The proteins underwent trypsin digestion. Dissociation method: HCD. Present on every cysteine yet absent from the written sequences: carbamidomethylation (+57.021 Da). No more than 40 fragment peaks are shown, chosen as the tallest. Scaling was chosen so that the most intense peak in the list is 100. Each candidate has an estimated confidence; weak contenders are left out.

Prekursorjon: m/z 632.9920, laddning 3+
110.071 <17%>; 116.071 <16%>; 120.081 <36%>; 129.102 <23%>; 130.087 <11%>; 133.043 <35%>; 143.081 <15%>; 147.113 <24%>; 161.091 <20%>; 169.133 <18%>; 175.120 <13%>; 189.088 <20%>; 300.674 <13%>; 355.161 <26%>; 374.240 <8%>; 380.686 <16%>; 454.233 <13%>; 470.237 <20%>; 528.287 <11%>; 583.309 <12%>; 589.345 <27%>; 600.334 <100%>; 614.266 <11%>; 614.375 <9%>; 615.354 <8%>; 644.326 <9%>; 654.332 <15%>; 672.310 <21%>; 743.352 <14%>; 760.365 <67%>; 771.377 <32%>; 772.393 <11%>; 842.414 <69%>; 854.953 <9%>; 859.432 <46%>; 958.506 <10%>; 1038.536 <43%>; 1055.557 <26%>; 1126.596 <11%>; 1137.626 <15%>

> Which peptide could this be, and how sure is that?
STFQAHVAPVVCPEQVK, 0.99

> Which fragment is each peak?
147.113 [y1], 374.240 [y3], 600.334 [y5], 300.674 [y5^2], 760.365 [y6], 380.686 [y6^2], 859.432 [y7], 958.506 [y8], 1055.557 [y9], 528.287 [y9^2], 1126.596 [y10], 854.953 [y15^2], 189.088 [b2], 672.310 [b6], 771.377 [b7], 842.414 [b8], 470.237 [b9^2], 1038.536 [b10], 129.102 [y1-18], 130.087 [y1-17], 583.309 [y5-17], 161.091 [a2], 355.161 [internal PEQ], 454.233 [internal PEQV], 110.071 [imm. H], 120.081 [imm. F], 133.043 [imm. C(cam)]

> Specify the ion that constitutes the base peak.
The m/z 600.334 peak is y5, meaning the last 5 residues (PEQVK), charge 1+.

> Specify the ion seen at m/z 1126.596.
The ion y10 gives the peak at m/z 1126.596; it corresponds to the last 10 residues (APVVCPEQVK), charge 1+.